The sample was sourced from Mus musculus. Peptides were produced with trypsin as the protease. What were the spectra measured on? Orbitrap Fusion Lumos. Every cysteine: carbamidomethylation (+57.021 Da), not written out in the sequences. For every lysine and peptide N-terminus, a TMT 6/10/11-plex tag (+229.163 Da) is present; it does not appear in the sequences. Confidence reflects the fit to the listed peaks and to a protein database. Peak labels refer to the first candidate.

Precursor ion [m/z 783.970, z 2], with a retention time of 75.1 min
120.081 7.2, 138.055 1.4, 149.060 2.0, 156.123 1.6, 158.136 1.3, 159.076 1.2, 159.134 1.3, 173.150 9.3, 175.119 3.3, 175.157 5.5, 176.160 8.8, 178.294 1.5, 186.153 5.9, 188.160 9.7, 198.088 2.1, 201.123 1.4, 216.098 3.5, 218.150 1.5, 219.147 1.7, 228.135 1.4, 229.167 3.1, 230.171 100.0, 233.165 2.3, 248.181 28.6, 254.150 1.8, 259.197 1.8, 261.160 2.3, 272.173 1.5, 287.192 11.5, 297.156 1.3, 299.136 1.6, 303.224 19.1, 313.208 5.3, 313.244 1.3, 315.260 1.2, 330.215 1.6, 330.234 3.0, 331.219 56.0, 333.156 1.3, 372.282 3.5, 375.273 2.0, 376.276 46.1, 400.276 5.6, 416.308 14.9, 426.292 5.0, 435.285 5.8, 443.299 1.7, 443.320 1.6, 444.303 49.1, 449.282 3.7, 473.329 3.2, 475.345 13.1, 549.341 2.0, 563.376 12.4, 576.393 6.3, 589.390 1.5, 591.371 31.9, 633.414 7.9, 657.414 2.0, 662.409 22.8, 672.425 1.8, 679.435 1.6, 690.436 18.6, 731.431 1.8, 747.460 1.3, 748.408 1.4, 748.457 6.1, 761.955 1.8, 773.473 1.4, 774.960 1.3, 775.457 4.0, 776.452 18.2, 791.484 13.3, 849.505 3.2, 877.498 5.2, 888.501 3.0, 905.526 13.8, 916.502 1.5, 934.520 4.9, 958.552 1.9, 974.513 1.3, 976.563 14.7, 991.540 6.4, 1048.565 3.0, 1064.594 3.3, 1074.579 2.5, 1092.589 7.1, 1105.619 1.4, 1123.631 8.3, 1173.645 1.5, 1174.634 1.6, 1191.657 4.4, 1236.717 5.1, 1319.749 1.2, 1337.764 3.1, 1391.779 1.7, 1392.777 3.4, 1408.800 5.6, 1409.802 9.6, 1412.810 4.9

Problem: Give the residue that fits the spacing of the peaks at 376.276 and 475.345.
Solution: The gap amounts to 99.069; the matching residue is valine (V) at residue mass 99.068.

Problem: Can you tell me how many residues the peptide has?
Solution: Length: 11 residues.

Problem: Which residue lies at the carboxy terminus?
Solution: Lysine [K].

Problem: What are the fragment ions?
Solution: 120.081 [immonium F], 159.076 [int(TG)], 198.088 [int(NT-H2O)], 201.123 [int(TV)], 216.098 [int(NT)], 230.171 [intact tag], 233.165 [int(LF-CO)], 261.160 [int(LF)], 303.224 [a1], 331.219 [b1], 333.156 [int(FAN)], 376.276 [y1], 416.308 [a2], 426.292 [b2-H2O], 444.303 [b2], 475.345 [y2], 563.376 [a3], 576.393 [y3], 591.371 [b3], 633.414 [y4], 662.409 [b4], 672.425 [y5-H2O], 690.436 [y5], 748.457 [a5], 773.473 [y6-H2O], 774.960 [p-H2O²⁺], 775.457 [p-NH3²⁺], 776.452 [b5], 791.484 [y6], 849.505 [a6], 877.498 [b6], 888.501 [y7-NH3], 905.526 [y7], 916.502 [b7-H2O], 934.520 [b7], 958.552 [y8-H2O], 974.513 [b8-NH3], 976.563 [y8], 991.540 [b8], 1064.594 [a9], 1074.579 [b9-H2O], 1092.589 [b9], 1105.619 [y9-H2O], 1123.631 [y9], 1173.645 [b10-H2O], 1174.634 [b10-NH3], 1191.657 [b10], 1236.717 [y10]

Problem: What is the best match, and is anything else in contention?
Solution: TLFANTGGTVK
Posterior probability: 99%

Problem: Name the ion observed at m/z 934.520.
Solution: The peak at m/z 934.520 belongs to b7, i.e. the first 7 residues (TLFANTG), charge 1+.